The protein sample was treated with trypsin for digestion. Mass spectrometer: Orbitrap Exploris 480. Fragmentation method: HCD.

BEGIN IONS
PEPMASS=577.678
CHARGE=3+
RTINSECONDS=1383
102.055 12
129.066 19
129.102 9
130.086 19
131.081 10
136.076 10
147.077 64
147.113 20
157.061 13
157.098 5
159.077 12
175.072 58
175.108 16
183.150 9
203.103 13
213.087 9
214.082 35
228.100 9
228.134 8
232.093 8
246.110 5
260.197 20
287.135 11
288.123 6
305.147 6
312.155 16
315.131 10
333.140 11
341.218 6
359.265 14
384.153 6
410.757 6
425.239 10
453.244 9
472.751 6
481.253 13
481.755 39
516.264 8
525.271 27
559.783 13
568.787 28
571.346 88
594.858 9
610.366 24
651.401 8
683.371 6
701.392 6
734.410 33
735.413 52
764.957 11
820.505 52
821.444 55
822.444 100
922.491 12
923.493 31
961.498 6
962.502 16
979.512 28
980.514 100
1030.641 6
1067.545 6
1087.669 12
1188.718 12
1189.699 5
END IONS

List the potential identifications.
#1 TTGAVITGPIPLPTHKK (99%)

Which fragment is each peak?
147.113,y1+
610.366,y5+
820.505,y7+
410.757,y7++
1030.641,y9+
1087.669,y10+
1188.718,y11+
594.858,y11++
651.401,y12++
764.957,y15++
203.103,b2+
701.392,b8+
129.102,y1-H2O+
130.086,y1-NH3+
683.371,b8-H2O+
175.108,a2+
Apparently also in the isolation window: SSGTSYPDVLK (2+), giving b2+ 175.072, b3+ 232.093, y2+ 260.197, b4+ 333.140, y3+ 359.265, y5+ 571.346, y6+ 734.410, y7+ 821.444, y8+ 922.491, y9+ 979.512